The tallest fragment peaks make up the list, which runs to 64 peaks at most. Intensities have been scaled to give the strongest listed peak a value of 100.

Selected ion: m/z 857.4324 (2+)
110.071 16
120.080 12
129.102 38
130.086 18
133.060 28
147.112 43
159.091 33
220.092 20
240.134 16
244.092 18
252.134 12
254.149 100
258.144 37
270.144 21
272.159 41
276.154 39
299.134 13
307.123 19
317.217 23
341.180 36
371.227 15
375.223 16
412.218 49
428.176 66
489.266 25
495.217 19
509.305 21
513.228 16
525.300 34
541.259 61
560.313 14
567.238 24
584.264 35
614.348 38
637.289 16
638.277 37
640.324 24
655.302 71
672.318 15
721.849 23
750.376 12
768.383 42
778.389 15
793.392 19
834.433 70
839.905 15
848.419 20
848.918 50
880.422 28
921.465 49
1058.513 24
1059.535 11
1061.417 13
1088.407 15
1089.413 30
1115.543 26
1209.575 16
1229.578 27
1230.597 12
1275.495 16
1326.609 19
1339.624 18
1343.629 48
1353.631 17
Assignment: GTLVNNGHSPTFNVEK [firm]
PTMs: none | Calculated monoisotopic mass: 1712.8482 Da | Precursor error: +1.2 ppm | Intensity explained: 47% | Backbone bonds with an ion: 12 of 15 | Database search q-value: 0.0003 | Measured neutral mass: 1712.850 Da | Stretches of unproven order: G1-T2, P10-F12
Identified fragments: imm. H 110.071 | imm. F 120.080 | y1-H2O 129.102 | y1-NH3 130.086 | y1 147.112 | b3-H2O 254.149 | y2-H2O 258.144 | b3 272.159 | y2 276.154 | b4 371.227 | y3 375.223 | y4 489.266 | y12^2+ 672.318 | y13^2+ 721.849 | y14^2+ 778.389 | b8 793.392 | y7 834.433 | precursor-H2O^2+ 848.419 | precursor-NH3^2+ 848.918 | b9 880.422 | y8 921.465 | y9 1058.513 | y10 1115.543 | y11 1229.578 | y12-NH3 1326.609 | b13 1339.624 | y12 1343.629

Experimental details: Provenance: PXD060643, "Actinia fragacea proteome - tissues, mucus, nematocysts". Sample origin: Actinia fragacea. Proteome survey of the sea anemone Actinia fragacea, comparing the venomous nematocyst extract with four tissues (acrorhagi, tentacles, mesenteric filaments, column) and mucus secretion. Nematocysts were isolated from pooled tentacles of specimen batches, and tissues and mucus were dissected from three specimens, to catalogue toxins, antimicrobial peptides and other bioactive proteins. Sample details: extract: SDT buffer protein extract, trypsin digest. The peptides result from digestion with trypsin. Instrument: Q Exactive HF.